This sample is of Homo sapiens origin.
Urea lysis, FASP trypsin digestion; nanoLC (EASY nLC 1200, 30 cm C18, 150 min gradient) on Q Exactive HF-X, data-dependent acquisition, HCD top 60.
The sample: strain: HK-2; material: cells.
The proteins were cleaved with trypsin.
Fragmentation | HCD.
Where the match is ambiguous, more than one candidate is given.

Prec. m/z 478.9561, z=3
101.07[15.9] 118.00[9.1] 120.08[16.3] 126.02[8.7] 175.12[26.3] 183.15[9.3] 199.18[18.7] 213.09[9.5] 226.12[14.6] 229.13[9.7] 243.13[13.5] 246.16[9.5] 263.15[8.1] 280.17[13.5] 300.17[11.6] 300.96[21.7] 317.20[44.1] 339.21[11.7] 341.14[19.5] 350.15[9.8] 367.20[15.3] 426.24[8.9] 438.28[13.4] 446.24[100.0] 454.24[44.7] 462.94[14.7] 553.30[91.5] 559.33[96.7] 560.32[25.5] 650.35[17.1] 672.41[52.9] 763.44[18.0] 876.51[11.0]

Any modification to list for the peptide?
No, there is none to report.

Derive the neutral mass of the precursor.
By the relation M = (m/z − 1.00728) × 3, M is 1433.846 Da.

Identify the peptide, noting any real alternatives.
DPQLVPILIEAAR
Certainty: 0.99

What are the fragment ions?
y4 = 446.24 | y5 = 559.33 | b5 = 553.30 | y6 = 672.41 | y3 = 317.20 | y1 = 175.12 | b3 = 341.14 | b7 = 763.44 | b6 = 650.35 | imm. Q = 101.07 | IE internal = 243.13 | y5++ = 280.17 | PQLV internal = 438.28 | PQL internal = 339.21 | y3-NH3 = 300.17 | b8 = 876.51 | y2-NH3 = 229.13 | y2 = 246.16

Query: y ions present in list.
y1, y2, y3, y4, y5 and y6.

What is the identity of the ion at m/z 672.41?
mz=672.41; ion=y6; description=the last 6 residues (LIEAAR), charge 1+